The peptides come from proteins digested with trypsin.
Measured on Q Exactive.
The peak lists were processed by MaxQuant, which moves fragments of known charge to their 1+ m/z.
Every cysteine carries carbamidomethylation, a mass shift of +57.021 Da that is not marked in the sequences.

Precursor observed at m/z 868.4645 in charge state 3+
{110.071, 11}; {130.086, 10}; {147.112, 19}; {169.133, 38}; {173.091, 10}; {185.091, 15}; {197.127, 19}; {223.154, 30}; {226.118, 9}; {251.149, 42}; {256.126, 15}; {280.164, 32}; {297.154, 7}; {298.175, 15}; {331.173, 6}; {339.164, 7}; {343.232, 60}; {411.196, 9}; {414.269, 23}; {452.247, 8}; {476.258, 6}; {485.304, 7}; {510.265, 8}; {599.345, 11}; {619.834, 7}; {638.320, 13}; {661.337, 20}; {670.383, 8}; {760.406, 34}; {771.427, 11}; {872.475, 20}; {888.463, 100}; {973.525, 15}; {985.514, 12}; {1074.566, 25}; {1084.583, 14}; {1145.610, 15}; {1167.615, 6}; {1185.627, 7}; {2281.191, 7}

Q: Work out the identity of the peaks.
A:
mz,ion
147.112,y1 +K
343.232,y3 +PV
414.269,y4 +A
485.304,y5 +A
599.345,y6 +N
670.383,y7 +A
771.427,y8 +T
872.475,y9 +T
973.525,y10 +T
1074.566,y11 +T
1145.610,y12 +A
251.149,b2 +HL
476.258,b4 +PQ
661.337,b6 +AN
331.173,b6^2+
760.406,b7 +V
888.463,b8 +Q
985.514,b9 +P
1084.583,b10 +V
1185.627,b11 +T
130.086,y1-NH3
1167.615,b11-H2O
619.834,b12-H2O^2+
223.154,a2
169.133,int(PV-CO)
173.091,int(TA)
197.127,int(PV)
226.118,int(PQ)
280.164,int(PVT-H2O)
297.154,int(PQA)
298.175,int(PVT)
411.196,int(PQAN)
510.265,int(PQANV)
638.320,int(PQANVQ)
110.071,immonium H

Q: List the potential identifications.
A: HLPQANVQPVTATTATTTTANAAPVK
Conf.: near certain, 99%

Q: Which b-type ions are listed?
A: b2, b4, b6, b7, b8, b9, b10 and b11.